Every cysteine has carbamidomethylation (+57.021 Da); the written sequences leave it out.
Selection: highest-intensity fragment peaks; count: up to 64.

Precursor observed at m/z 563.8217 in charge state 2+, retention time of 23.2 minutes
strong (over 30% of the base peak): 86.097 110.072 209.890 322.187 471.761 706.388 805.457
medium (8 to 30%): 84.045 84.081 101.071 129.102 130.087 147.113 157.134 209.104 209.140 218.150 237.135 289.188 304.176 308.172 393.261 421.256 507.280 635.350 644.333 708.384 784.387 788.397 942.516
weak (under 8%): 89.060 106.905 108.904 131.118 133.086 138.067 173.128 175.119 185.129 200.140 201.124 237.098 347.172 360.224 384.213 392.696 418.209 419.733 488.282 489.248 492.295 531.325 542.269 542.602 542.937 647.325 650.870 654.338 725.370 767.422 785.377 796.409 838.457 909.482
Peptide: IAHVAFQAAAK
P(correct): 99%
Modified residues: none | Cleavages seen: 10 of 10 | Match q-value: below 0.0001 | Species: Cupriavidus necator | Measured neutral mass: 1125.629 Da
Ions assigned:
  471.761 y9²⁺
  706.388 y7
  110.072 immonium H
  322.187 b3
  86.097 immonium L/I
  805.457 y8
  507.280 y10²⁺
  129.102 y1-H2O
  147.113 y1
  237.135 internal HV
  209.140 internal HV-CO
  218.150 y2
  209.104 internal AH
  635.350 y6
  421.256 b4
  308.172 internal AHV
  84.081 immonium K-NH3
  157.134 a2
  289.188 y3
  304.176 b3-H2O
  942.516 y9
  101.071 immonium Q
  130.087 y1-NH3
  84.045 immonium Q-NH3
  393.261 a4
  838.457 b8
  360.224 y4
  347.172 internal AFQ
  419.733 b8²⁺
  201.124 y2-NH3
  488.282 y5
  384.213 b7²⁺
  492.295 b5
  200.140 y2-H2O
  767.422 b7
  418.209 internal AFQA
  185.129 b2

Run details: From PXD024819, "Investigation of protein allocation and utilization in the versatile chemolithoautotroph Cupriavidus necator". Origin (species): Cupriavidus necator H16. The sample: strain: H16 (DSM 428); genome: GCA_000009285.2; material: whole cells; setting: chemostat steady state; medium: minimal medium, ammonium limitation (fructose carbon source); dilution rate: 0.20 per hour. enzyme=trypsin. Tandem mass spectra were obtained on Q Exactive HF by means of HCD fragmentation.